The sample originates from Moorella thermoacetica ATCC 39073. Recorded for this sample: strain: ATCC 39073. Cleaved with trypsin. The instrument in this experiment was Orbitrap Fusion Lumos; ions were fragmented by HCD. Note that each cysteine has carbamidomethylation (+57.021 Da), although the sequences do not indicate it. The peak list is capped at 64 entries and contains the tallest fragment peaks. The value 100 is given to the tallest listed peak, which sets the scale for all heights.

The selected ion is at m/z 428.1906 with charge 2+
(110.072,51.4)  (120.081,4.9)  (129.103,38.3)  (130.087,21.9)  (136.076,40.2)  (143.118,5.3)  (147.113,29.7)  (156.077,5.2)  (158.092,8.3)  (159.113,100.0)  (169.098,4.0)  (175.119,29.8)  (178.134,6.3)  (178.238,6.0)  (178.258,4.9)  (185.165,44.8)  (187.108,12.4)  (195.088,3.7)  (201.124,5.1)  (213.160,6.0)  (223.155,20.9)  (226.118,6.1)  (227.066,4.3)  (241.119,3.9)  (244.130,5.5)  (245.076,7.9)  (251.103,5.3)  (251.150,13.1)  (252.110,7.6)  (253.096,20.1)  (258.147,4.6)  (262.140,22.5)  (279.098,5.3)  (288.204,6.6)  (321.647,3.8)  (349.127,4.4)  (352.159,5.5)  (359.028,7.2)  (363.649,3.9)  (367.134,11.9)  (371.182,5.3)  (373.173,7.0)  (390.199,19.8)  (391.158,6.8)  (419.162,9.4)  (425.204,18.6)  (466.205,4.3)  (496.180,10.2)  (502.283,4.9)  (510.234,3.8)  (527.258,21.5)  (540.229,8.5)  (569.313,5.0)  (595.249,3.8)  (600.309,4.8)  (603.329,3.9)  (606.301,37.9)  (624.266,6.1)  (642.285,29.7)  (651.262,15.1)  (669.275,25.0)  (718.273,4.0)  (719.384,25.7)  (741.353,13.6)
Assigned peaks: 147.113 [y1 +K], 262.140 [y2 +D], 425.204 [y3 +Y], 540.229 [y4 +D], 669.275 [y5 +E], 187.108 [b2 +SV], 129.103 [y1-18], 130.087 [y1-17], 244.130 [y2-18], 651.262 [y5-18], 169.098 [b2-18], 159.113 [a2], 136.076 [imm. Y]
First choice: SVEDYDK, probability 0.99
Modifications: none
Elemental formula: C36H54N8O16
Calculated monoisotopic mass: 854.3658 Da
Mass error: +1.0 ppm
Matched intensity: 38%
Backbone bonds with an ion: 5 of 6
Cleavage: one end was not made by the enzyme
Residues whose order the peaks leave open: S1-V2